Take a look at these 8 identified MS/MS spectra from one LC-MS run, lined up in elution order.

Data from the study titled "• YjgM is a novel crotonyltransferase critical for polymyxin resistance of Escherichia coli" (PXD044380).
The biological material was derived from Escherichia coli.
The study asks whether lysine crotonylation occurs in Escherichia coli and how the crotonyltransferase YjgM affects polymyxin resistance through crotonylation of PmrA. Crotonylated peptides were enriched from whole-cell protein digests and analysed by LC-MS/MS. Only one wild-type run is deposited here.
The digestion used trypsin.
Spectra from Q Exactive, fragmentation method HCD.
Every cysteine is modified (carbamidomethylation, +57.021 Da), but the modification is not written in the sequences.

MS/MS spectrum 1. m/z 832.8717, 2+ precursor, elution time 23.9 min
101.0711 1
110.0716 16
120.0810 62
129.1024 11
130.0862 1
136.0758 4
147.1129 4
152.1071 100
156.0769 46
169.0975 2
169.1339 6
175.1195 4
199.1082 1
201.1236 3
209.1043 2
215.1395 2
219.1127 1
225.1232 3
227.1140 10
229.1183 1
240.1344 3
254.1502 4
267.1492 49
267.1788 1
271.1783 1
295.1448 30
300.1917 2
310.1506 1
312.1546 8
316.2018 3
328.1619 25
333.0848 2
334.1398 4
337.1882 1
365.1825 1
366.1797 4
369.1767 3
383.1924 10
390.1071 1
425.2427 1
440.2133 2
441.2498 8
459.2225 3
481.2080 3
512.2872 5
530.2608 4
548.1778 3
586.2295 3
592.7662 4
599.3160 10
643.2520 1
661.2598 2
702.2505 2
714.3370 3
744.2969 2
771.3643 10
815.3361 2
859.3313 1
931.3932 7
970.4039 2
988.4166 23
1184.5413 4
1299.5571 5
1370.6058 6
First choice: FFADK[+68.0262]GCGDSAITAH
P(correct): 90%
Runners-up: n/a
Precursor mass error: -0.7 ppm | Order not shown by the fragments: none
Annotation:
101.0711 1 unassigned
110.0716 16 imm(H)
120.0810 62 imm(F)
129.1024 11 unassigned
130.0862 1 unassigned
136.0758 4 unassigned
147.1129 4 unassigned
152.1071 100 unassigned
156.0769 46 y1
169.0975 2 unassigned
169.1339 6 unassigned
175.1195 4 unassigned
199.1082 1 unassigned
201.1236 3 unassigned
209.1043 2 y2-H2O
215.1395 2 int(IT)
219.1127 1 int(FA)
225.1232 3 unassigned
227.1140 10 y2
229.1183 1 unassigned
240.1344 3 unassigned
254.1502 4 int(K[+68.0262]G)
267.1492 49 a2
267.1788 1 unassigned
271.1783 1 unassigned
295.1448 30 b2
300.1917 2 unassigned
310.1506 1 y3-H2O
312.1546 8 int(DK[+68.0262])
316.2018 3 unassigned
328.1619 25 y3
333.0848 2 int(CGD)
334.1398 4 int(FAD)
337.1882 1 unassigned
365.1825 1 unassigned
366.1797 4 b3
369.1767 3 int(DK[+68.0262]G)
383.1924 10 int(ADK[+68.0262])
390.1071 1 int(GCGD)
425.2427 1 unassigned
440.2133 2 int(ADK[+68.0262]G)
441.2498 8 y4
459.2225 3 unassigned
481.2080 3 b4
512.2872 5 y5
530.2608 4 int(FADK[+68.0262])
548.1778 3 unassigned
586.2295 3 unassigned
592.7662 4 y11++
599.3160 10 y6
643.2520 1 unassigned
661.2598 2 unassigned
702.2505 2 unassigned
714.3370 3 y7
744.2969 2 unassigned
771.3643 10 y8
815.3361 2 unassigned
859.3313 1 unassigned
931.3932 7 y9
970.4039 2 y10-H2O
988.4166 23 y10
1184.5413 4 y11
1299.5571 5 y12
1370.6058 6 y13

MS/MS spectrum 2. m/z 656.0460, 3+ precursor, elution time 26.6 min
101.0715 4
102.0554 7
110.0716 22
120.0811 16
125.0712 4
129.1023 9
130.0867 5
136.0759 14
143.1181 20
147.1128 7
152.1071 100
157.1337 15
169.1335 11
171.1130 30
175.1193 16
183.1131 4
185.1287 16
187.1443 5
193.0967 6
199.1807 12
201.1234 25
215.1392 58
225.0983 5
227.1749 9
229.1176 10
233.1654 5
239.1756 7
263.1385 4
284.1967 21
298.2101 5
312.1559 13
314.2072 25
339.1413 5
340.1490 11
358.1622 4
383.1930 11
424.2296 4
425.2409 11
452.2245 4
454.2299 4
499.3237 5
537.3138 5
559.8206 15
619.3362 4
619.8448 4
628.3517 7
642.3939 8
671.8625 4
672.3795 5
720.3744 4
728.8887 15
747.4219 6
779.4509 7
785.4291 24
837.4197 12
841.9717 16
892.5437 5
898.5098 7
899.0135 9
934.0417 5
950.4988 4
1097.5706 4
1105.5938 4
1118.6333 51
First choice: VALLLNSHPELHSK[+68.0262]IAR
P(correct): 90%
Runners-up: n/a
Precursor mass error: +0.1 ppm | Order not shown by the fragments: P9-E10, S13-A16
Annotation:
101.0715 4 unassigned
102.0554 7 imm(E)
110.0716 22 imm(H)
120.0811 16 unassigned
125.0712 4 unassigned
129.1023 9 unassigned
130.0867 5 unassigned
136.0759 14 unassigned
143.1181 20 a2
147.1128 7 unassigned
152.1071 100 unassigned
157.1337 15 unassigned
169.1335 11 unassigned
171.1130 30 b2
175.1193 16 y1
183.1131 4 unassigned
185.1287 16 unassigned
187.1443 5 unassigned
193.0967 6 unassigned
199.1807 12 unassigned
201.1234 25 unassigned
215.1392 58 unassigned
225.0983 5 unassigned
227.1749 9 unassigned
229.1176 10 unassigned
233.1654 5 unassigned
239.1756 7 unassigned
263.1385 4 unassigned
284.1967 21 b3
298.2101 5 unassigned
312.1559 13 unassigned
314.2072 25 unassigned
339.1413 5 int(NSH)
340.1490 11 unassigned
358.1622 4 unassigned
383.1930 11 unassigned
424.2296 4 unassigned
425.2409 11 unassigned
452.2245 4 int(LNSH)
454.2299 4 unassigned
499.3237 5 unassigned
537.3138 5 unassigned
559.8206 15 y9++
619.3362 4 unassigned
619.8448 4 unassigned
628.3517 7 y10++
642.3939 8 y5
671.8625 4 y11++
672.3795 5 unassigned
720.3744 4 y12-NH3++
728.8887 15 y12++
747.4219 6 unassigned
779.4509 7 y6
785.4291 24 y13++
837.4197 12 unassigned
841.9717 16 y14++
892.5437 5 y7
898.5098 7 y15++
899.0135 9 y15++ iso1
934.0417 5 y16++
950.4988 4 unassigned
1097.5706 4 unassigned
1105.5938 4 unassigned
1118.6333 51 y9

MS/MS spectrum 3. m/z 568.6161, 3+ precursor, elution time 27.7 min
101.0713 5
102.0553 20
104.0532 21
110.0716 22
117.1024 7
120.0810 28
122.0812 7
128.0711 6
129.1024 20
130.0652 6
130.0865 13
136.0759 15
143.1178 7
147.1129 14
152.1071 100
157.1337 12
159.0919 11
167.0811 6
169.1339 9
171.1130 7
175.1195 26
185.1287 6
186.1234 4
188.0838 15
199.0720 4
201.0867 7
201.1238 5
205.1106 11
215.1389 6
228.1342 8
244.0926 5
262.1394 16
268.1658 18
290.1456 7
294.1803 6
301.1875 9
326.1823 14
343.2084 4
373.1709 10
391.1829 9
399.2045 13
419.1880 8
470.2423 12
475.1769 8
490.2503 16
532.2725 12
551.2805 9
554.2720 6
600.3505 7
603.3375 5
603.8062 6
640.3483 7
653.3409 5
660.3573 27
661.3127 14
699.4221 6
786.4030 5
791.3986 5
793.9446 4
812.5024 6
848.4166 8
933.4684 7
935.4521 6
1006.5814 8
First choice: AK[+68.0262]MAVAESGMGIVEDK
P(correct): 90%
Runners-up: n/a
Precursor mass error: -0.3 ppm | Order not shown by the fragments: A1-K2, V5-A6
Annotation:
101.0713 5 unassigned
102.0553 20 imm(E)
104.0532 21 imm(M)
110.0716 22 unassigned
117.1024 7 unassigned
120.0810 28 unassigned
122.0812 7 unassigned
128.0711 6 unassigned
129.1024 20 y1-H2O
130.0652 6 unassigned
130.0865 13 y1-NH3
136.0759 15 unassigned
143.1178 7 unassigned
147.1129 14 y1
152.1071 100 unassigned
157.1337 12 unassigned
159.0919 11 unassigned
167.0811 6 unassigned
169.1339 9 unassigned
171.1130 7 unassigned
175.1195 26 unassigned
185.1287 6 unassigned
186.1234 4 unassigned
188.0838 15 unassigned
199.0720 4 unassigned
201.0867 7 unassigned
201.1238 5 unassigned
205.1106 11 unassigned
215.1389 6 unassigned
228.1342 8 unassigned
244.0926 5 unassigned
262.1394 16 y2
268.1658 18 b2
290.1456 7 unassigned
294.1803 6 unassigned
301.1875 9 unassigned
326.1823 14 unassigned
343.2084 4 unassigned
373.1709 10 y3-H2O
391.1829 9 y3
399.2045 13 b3
419.1880 8 unassigned
470.2423 12 b4
475.1769 8 unassigned
490.2503 16 y4
532.2725 12 unassigned
551.2805 9 unassigned
554.2720 6 unassigned
600.3505 7 unassigned
603.3375 5 y5
603.8062 6 unassigned
640.3483 7 b6
653.3409 5 unassigned
660.3573 27 y6
661.3127 14 unassigned
699.4221 6 unassigned
786.4030 5 unassigned
791.3986 5 y7
793.9446 4 unassigned
812.5024 6 unassigned
848.4166 8 y8
933.4684 7 unassigned
935.4521 6 y9
1006.5814 8 unassigned

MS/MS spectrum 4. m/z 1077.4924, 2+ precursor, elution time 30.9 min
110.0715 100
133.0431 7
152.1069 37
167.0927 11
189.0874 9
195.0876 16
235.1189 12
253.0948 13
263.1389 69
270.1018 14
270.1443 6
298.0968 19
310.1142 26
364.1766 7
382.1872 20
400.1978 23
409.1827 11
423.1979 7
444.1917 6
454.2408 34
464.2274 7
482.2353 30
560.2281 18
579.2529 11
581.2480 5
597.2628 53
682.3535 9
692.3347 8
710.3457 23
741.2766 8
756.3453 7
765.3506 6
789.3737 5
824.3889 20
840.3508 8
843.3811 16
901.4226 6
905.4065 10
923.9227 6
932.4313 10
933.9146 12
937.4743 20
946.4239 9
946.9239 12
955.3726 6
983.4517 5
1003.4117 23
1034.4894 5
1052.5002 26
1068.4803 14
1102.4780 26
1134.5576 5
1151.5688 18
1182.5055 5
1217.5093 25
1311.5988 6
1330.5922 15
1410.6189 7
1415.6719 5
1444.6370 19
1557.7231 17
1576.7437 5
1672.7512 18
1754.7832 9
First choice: STVGHDLNLDVCSK[+68.0262]CHPF
P(correct): 90%
Runners-up: n/a
Precursor mass error: +1.5 ppm | Order not shown by the fragments: S1-T2, P17-F18
Annotation:
110.0715 100 imm(H)
133.0431 7 imm(C(cam))
152.1069 37 unassigned
167.0927 11 int(GH-CO)
189.0874 9 b2
195.0876 16 int(GH)
235.1189 12 int(HP)
253.0948 13 int(HD)
263.1389 69 y2
270.1018 14 int(CH-CO)
270.1443 6 b3-H2O
298.0968 19 int(CH)
310.1142 26 int(GHD)
364.1766 7 unassigned
382.1872 20 y3-H2O
400.1978 23 y3
409.1827 11 int(VGHD)
423.1979 7 int(GHDL)
444.1917 6 int(CSK[+68.0262])
454.2408 34 a5
464.2274 7 b5-H2O
482.2353 30 b5
560.2281 18 y4
579.2529 11 b6-H2O
581.2480 5 int(SK[+68.0262]CH)
597.2628 53 b6
682.3535 9 a7
692.3347 8 b7-H2O
710.3457 23 b7
741.2766 8 unassigned
756.3453 7 y5
765.3506 6 unassigned
789.3737 5 b14-NH3++
824.3889 20 b8
840.3508 8 unassigned
843.3811 16 y6
901.4226 6 unassigned
905.4065 10 y14++
923.9227 6 unassigned
932.4313 10 unassigned
933.9146 12 y15++
937.4743 20 b9
946.4239 9 b16++
946.9239 12 b16++ iso1
955.3726 6 unassigned
983.4517 5 y16++
1003.4117 23 y7
1034.4894 5 b10-H2O
1052.5002 26 b10
1068.4803 14 p-H2O++
1102.4780 26 y8
1134.5576 5 unassigned
1151.5688 18 b11
1182.5055 5 unassigned
1217.5093 25 y9
1311.5988 6 b12
1330.5922 15 y10
1410.6189 7 unassigned
1415.6719 5 unassigned
1444.6370 19 y11
1557.7231 17 y12
1576.7437 5 b14-H2O
1672.7512 18 y13
1754.7832 9 b15

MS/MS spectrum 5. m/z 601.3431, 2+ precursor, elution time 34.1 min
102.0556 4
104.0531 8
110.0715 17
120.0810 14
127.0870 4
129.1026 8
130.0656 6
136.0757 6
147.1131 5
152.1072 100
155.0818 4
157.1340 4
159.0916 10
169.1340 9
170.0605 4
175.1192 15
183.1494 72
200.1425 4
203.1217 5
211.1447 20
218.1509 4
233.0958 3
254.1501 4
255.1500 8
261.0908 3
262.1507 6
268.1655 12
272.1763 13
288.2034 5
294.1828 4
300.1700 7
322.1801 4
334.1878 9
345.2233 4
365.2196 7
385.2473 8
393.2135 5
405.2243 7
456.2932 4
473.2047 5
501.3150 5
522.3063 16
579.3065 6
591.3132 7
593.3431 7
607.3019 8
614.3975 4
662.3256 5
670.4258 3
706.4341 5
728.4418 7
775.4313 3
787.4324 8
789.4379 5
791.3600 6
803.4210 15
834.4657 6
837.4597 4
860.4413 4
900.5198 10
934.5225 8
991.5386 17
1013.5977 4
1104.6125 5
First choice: PLGPMLAHK[+68.0262]GL
P(correct): 90%
Runners-up: n/a
Precursor mass error: +2.3 ppm | Order not shown by the fragments: K9-L11
Annotation:
102.0556 4 unassigned
104.0531 8 imm(M)
110.0715 17 imm(H)
120.0810 14 unassigned
127.0870 4 unassigned
129.1026 8 unassigned
130.0656 6 unassigned
136.0757 6 unassigned
147.1131 5 unassigned
152.1072 100 unassigned
155.0818 4 unassigned
157.1340 4 unassigned
159.0916 10 unassigned
169.1340 9 unassigned
170.0605 4 unassigned
175.1192 15 unassigned
183.1494 72 a2
200.1425 4 unassigned
203.1217 5 unassigned
211.1447 20 b2
218.1509 4 unassigned
233.0958 3 unassigned
254.1501 4 unassigned
255.1500 8 unassigned
261.0908 3 unassigned
262.1507 6 unassigned
268.1655 12 b3
272.1763 13 unassigned
288.2034 5 unassigned
294.1828 4 unassigned
300.1700 7 unassigned
322.1801 4 unassigned
334.1878 9 unassigned
345.2233 4 unassigned
365.2196 7 b4
385.2473 8 y3
393.2135 5 unassigned
405.2243 7 int(AHK[+68.0262])
456.2932 4 unassigned
473.2047 5 unassigned
501.3150 5 unassigned
522.3063 16 y4
579.3065 6 unassigned
591.3132 7 unassigned
593.3431 7 y5
607.3019 8 unassigned
614.3975 4 unassigned
662.3256 5 unassigned
670.4258 3 unassigned
706.4341 5 y6
728.4418 7 unassigned
775.4313 3 unassigned
787.4324 8 unassigned
789.4379 5 unassigned
791.3600 6 unassigned
803.4210 15 unassigned
834.4657 6 unassigned
837.4597 4 y7
860.4413 4 unassigned
900.5198 10 unassigned
934.5225 8 y8
991.5386 17 y9
1013.5977 4 unassigned
1104.6125 5 y10

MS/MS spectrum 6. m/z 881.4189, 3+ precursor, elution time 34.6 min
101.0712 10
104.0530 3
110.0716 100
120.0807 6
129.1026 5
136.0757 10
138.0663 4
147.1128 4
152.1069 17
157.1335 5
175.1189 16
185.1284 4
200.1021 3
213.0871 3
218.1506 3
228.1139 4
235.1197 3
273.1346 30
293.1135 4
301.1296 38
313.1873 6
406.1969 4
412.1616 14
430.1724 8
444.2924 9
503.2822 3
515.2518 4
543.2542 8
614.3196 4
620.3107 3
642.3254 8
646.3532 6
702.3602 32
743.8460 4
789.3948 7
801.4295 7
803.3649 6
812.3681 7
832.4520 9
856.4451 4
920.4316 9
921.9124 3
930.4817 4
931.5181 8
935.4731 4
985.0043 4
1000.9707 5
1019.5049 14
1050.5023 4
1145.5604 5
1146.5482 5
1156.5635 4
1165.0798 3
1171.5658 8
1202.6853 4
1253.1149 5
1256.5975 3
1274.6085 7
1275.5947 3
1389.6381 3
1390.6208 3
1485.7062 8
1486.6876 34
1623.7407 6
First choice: HYEIVFMVHPDQSEQ[+0.9840]VPGMIER
P(correct): 85%
Runners-up: HYEIVFMVHPDQ[+0.9840]SEQVPGMIER, probability 10%
Precursor mass error: +1.7 ppm | Order not shown by the fragments: H1-Y2, S13-E14, P17-E21
Annotation (first sequence):
101.0712 10 imm(Q)
104.0530 3 imm(M)
110.0716 100 imm(H)
120.0807 6 imm(F)
129.1026 5 unassigned
136.0757 10 imm(Y)
138.0663 4 unassigned
147.1128 4 unassigned
152.1069 17 unassigned
157.1335 5 unassigned
175.1189 16 y1
185.1284 4 unassigned
200.1021 3 unassigned
213.0871 3 int(PD)
218.1506 3 unassigned
228.1139 4 unassigned
235.1197 3 int(HP)
273.1346 30 a2
293.1135 4 int(YE)
301.1296 38 b2
313.1873 6 unassigned
406.1969 4 int(YEI)
412.1616 14 b3-H2O
430.1724 8 b3
444.2924 9 unassigned
503.2822 3 unassigned
515.2518 4 unassigned
543.2542 8 b4
614.3196 4 unassigned
620.3107 3 unassigned
642.3254 8 b5
646.3532 6 unassigned
702.3602 32 y6
743.8460 4 y13++
789.3948 7 b6
801.4295 7 y7
803.3649 6 y14-H2O++
812.3681 7 y14++
832.4520 9 unassigned
856.4451 4 unassigned
920.4316 9 b7
921.9124 3 unassigned
930.4817 4 y8
931.5181 8 unassigned
935.4731 4 unassigned
985.0043 4 unassigned
1000.9707 5 y17++
1019.5049 14 b8
1050.5023 4 y18++
1145.5604 5 unassigned
1146.5482 5 y10
1156.5635 4 b9
1165.0798 3 unassigned
1171.5658 8 y20++
1202.6853 4 unassigned
1253.1149 5 unassigned
1256.5975 3 y11-H2O
1274.6085 7 y11
1275.5947 3 unassigned
1389.6381 3 y12
1390.6208 3 unassigned
1485.7062 8 unassigned
1486.6876 34 y13
1623.7407 6 y14

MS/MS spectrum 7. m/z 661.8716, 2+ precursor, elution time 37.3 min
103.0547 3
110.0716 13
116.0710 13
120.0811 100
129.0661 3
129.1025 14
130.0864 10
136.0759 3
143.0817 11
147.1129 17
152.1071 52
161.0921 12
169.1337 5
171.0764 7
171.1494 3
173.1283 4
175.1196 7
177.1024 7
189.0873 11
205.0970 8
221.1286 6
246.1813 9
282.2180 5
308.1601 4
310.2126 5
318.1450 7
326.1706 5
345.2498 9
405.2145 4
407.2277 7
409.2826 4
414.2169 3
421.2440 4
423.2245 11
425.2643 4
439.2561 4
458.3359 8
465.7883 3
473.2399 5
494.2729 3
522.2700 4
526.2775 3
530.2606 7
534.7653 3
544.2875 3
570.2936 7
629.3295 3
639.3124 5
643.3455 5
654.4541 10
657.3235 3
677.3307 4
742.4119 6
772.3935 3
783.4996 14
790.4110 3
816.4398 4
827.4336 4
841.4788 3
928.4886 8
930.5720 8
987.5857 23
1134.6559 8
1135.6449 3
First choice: STFGFEK[+68.0262]IVVK
P(correct): 90%
Runners-up: n/a
Precursor mass error: +0.3 ppm | Order not shown by the fragments: S1-T2
Annotation:
103.0547 3 unassigned
110.0716 13 unassigned
116.0710 13 unassigned
120.0811 100 imm(F)
129.0661 3 unassigned
129.1025 14 y1-H2O
130.0864 10 y1-NH3
136.0759 3 unassigned
143.0817 11 unassigned
147.1129 17 y1
152.1071 52 unassigned
161.0921 12 a2
169.1337 5 unassigned
171.0764 7 b2-H2O
171.1494 3 unassigned
173.1283 4 unassigned
175.1196 7 unassigned
177.1024 7 int(FG-CO)
189.0873 11 b2
205.0970 8 int(FG)
221.1286 6 unassigned
246.1813 9 y2
282.2180 5 int(K[+68.0262]I-CO)
308.1601 4 a3
310.2126 5 int(K[+68.0262]I)
318.1450 7 b3-H2O
326.1706 5 int(EK[+68.0262])
345.2498 9 y3
405.2145 4 unassigned
407.2277 7 unassigned
409.2826 4 int(K[+68.0262]IV)
414.2169 3 unassigned
421.2440 4 int(EK[+68.0262]I-H2O)
423.2245 11 unassigned
425.2643 4 unassigned
439.2561 4 int(EK[+68.0262]I)
458.3359 8 y4
465.7883 3 y7++
473.2399 5 int(FEK[+68.0262])
494.2729 3 unassigned
522.2700 4 unassigned
526.2775 3 unassigned
530.2606 7 int(GFEK[+68.0262])
534.7653 3 unassigned
544.2875 3 unassigned
570.2936 7 unassigned
629.3295 3 unassigned
639.3124 5 unassigned
643.3455 5 unassigned
654.4541 10 y5
657.3235 3 unassigned
677.3307 4 unassigned
742.4119 6 unassigned
772.3935 3 unassigned
783.4996 14 y6
790.4110 3 unassigned
816.4398 4 unassigned
827.4336 4 unassigned
841.4788 3 unassigned
928.4886 8 unassigned
930.5720 8 y7
987.5857 23 y8
1134.6559 8 y9
1135.6449 3 unassigned

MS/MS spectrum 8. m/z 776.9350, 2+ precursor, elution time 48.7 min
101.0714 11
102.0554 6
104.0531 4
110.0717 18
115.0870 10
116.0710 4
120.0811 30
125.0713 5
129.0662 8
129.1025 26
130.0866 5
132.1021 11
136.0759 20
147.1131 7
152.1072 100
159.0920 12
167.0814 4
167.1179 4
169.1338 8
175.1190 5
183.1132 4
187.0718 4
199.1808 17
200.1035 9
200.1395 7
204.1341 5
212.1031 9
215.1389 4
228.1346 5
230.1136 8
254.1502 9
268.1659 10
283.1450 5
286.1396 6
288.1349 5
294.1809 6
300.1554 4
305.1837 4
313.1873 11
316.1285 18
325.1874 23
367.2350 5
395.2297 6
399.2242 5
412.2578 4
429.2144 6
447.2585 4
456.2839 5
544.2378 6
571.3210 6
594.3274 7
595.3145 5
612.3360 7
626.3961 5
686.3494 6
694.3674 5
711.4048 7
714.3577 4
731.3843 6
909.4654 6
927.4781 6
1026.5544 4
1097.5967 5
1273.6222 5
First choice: QAIVAEVSEVAK[+68.0262]GAL
P(correct): 90%
Runners-up: n/a
Precursor mass error: +3.0 ppm | Order not shown by the fragments: Q1-A2, A5-E6, S8-E9, K12-A14
Annotation:
101.0714 11 a1
102.0554 6 imm(E)
104.0531 4 unassigned
110.0717 18 unassigned
115.0870 10 unassigned
116.0710 4 unassigned
120.0811 30 unassigned
125.0713 5 unassigned
129.0662 8 unassigned
129.1025 26 unassigned
130.0866 5 unassigned
132.1021 11 y1
136.0759 20 unassigned
147.1131 7 unassigned
152.1072 100 unassigned
159.0920 12 unassigned
167.0814 4 unassigned
167.1179 4 unassigned
169.1338 8 unassigned
175.1190 5 unassigned
183.1132 4 unassigned
187.0718 4 unassigned
199.1808 17 unassigned
200.1035 9 b2
200.1395 7 unassigned
204.1341 5 unassigned
212.1031 9 unassigned
215.1389 4 unassigned
228.1346 5 unassigned
230.1136 8 unassigned
254.1502 9 unassigned
268.1659 10 unassigned
283.1450 5 unassigned
286.1396 6 unassigned
288.1349 5 unassigned
294.1809 6 unassigned
300.1554 4 unassigned
305.1837 4 unassigned
313.1873 11 b3
316.1285 18 unassigned
325.1874 23 unassigned
367.2350 5 unassigned
395.2297 6 b4-NH3
399.2242 5 unassigned
412.2578 4 b4
429.2144 6 unassigned
447.2585 4 unassigned
456.2839 5 y4
544.2378 6 unassigned
571.3210 6 unassigned
594.3274 7 b6-H2O
595.3145 5 b6-NH3
612.3360 7 b6
626.3961 5 y6
686.3494 6 unassigned
694.3674 5 b7-NH3
711.4048 7 b7
714.3577 4 unassigned
731.3843 6 unassigned
909.4654 6 b9-H2O
927.4781 6 b9
1026.5544 4 b10
1097.5967 5 b11
1273.6222 5 unassigned